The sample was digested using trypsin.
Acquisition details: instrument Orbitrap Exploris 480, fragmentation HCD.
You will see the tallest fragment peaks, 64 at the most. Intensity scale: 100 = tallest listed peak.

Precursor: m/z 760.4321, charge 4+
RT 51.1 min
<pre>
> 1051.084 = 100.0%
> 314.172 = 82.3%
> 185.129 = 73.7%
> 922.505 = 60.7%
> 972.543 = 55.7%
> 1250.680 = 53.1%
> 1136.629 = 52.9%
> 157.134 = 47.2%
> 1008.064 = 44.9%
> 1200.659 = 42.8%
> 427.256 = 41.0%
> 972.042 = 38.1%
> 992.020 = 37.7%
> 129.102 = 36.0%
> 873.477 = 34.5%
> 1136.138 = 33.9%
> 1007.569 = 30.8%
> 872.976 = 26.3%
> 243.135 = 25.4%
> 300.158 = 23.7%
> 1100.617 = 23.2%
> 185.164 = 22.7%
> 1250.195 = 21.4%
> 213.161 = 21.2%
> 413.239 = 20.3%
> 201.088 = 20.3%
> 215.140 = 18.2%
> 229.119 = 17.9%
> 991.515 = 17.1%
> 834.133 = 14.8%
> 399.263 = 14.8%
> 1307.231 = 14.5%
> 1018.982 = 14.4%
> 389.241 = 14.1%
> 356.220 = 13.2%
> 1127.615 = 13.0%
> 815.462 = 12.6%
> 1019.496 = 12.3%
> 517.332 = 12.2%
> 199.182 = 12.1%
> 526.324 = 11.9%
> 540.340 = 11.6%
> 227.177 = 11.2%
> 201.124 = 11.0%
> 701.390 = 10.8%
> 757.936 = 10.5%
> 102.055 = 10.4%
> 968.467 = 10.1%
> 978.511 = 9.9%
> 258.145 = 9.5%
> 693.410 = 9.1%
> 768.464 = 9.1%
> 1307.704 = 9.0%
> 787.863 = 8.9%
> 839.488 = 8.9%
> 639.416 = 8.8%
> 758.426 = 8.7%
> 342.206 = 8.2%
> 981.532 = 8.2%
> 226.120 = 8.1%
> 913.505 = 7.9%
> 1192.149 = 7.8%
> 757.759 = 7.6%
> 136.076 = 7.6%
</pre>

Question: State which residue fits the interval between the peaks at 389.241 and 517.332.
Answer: Gap of 128.091 observed, consistent with residue mass 128.095 for lysine (K).

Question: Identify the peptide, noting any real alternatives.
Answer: LAEIIVEAVSAVVDDEGKVDKDLIKIEK
Chance of being right: 99%

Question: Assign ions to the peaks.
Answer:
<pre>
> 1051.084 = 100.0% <y19++>
> 314.172 = 82.3% <b3>
> 185.129 = 73.7% <b2>
> 922.505 = 60.7% <y16++>
> 972.543 = 55.7% <y17++ isotope>
> 1250.680 = 53.1% <unassigned>
> 1136.629 = 52.9% <unassigned>
> 157.134 = 47.2% <a2>
> 1008.064 = 44.9% <y18++ isotope>
> 1200.659 = 42.8% <y22++>
> 427.256 = 41.0% <b4>
> 972.042 = 38.1% <y17++>
> 992.020 = 37.7% <unassigned>
> 129.102 = 36.0% <y1-H2O>
> 873.477 = 34.5% <y15++ isotope>
> 1136.138 = 33.9% <y21++>
> 1007.569 = 30.8% <y18++>
> 872.976 = 26.3% <y15++>
> 243.135 = 25.4% <int(EI)>
> 300.158 = 23.7% <int(VEA)>
> 1100.617 = 23.2% <y20++>
> 185.164 = 22.7% <unassigned>
> 1250.195 = 21.4% <y23++>
> 213.161 = 21.2% <int(IV)>
> 413.239 = 20.3% <int(IVEA)>
> 201.088 = 20.3% <int(AE)>
> 215.140 = 18.2% <int(EI-CO)>
> 229.119 = 17.9% <int(VE)>
> 991.515 = 17.1% <unassigned>
> 834.133 = 14.8% <unassigned>
> 399.263 = 14.8% <a4>
> 1307.231 = 14.5% <unassigned>
> 1018.982 = 14.4% <unassigned>
> 389.241 = 14.1% <y3>
> 356.220 = 13.2% <int(EII)>
> 1127.615 = 13.0% <y21-NH3++>
> 815.462 = 12.6% <y14++>
> 1019.496 = 12.3% <unassigned>
> 517.332 = 12.2% <y4>
> 199.182 = 12.1% <int(II-CO)>
> 526.324 = 11.9% <unassigned>
> 540.340 = 11.6% <b5>
> 227.177 = 11.2% <int(II)>
> 201.124 = 11.0% <int(VE-CO)>
> 701.390 = 10.8% <unassigned>
> 757.936 = 10.5% <y13++>
> 102.055 = 10.4% <imm. E>
> 968.467 = 10.1% <unassigned>
> 978.511 = 9.9% <unassigned>
> 258.145 = 9.5% <y2-H2O>
> 693.410 = 9.1% <y12++>
> 768.464 = 9.1% <b7>
> 1307.704 = 9.0% <unassigned>
> 787.863 = 8.9% <unassigned>
> 839.488 = 8.9% <b8>
> 639.416 = 8.8% <b6>
> 758.426 = 8.7% <unassigned>
> 342.206 = 8.2% <int(IVE)>
> 981.532 = 8.2% <unassigned>
> 226.120 = 8.1% <unassigned>
> 913.505 = 7.9% <y16-H2O++>
> 1192.149 = 7.8% <y22-NH3++>
> 757.759 = 7.6% <y21+++>
> 136.076 = 7.6% <unassigned>
</pre>

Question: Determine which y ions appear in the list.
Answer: y3, y4, y12, y13, y14, y15, y16, y17, y18, y19, y20, y21, y22 and y23.

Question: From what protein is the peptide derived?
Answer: Thermosome subunit (H0S71_04300, A0A7J9S155, Methanococcus maripaludis), residues 170 to 197 (shared; other genes: 1).